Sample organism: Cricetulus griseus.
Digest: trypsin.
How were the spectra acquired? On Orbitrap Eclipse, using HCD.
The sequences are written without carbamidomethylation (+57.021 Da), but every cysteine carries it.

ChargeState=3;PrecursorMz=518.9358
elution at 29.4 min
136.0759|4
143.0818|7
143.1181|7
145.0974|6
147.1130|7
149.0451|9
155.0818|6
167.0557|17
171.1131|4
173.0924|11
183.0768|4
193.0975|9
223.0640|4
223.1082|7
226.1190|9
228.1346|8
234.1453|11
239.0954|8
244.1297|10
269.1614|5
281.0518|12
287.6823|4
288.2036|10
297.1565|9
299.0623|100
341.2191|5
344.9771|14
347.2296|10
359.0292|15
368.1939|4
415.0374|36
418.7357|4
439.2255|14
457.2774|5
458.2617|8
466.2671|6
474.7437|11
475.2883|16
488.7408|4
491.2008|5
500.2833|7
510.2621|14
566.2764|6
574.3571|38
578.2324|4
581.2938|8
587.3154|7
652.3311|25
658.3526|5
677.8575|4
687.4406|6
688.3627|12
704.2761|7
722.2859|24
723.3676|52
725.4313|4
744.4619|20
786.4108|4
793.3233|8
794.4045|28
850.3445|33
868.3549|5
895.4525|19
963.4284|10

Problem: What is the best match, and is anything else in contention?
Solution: EAGNHSSGAGLVQISK
Estimated probability: 99%

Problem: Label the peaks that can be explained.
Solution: {"147.11": "y1+", "234.15": "y2+", "347.23": "y3+", "475.29": "y4+", "574.36": "y5+", "287.68": "y5++", "687.44": "y6+", "744.46": "y7+", "677.86": "y14++", "868.35": "b10+", "457.28": "y4-H2O+", "458.26": "y4-NH3+", "183.08": "b2-H2O+", "491.20": "b5-H2O+", "578.23": "b6-H2O+", "722.29": "b8-H2O+", "793.32": "b9-H2O+", "850.34": "b10-H2O+", "963.43": "b11-H2O+", "173.09": "a2+", "341.22": "int(LVQ)"}
Likely co-fragmented peptide: AATAAADFTAK, charge 2, m/z 519.27; its peaks: b2+ 143.08, b3+ 244.13, y4+ 466.27, y5+ 581.29, y6+ 652.33, y7+ 723.37, y8+ 794.40, y9+ 895.45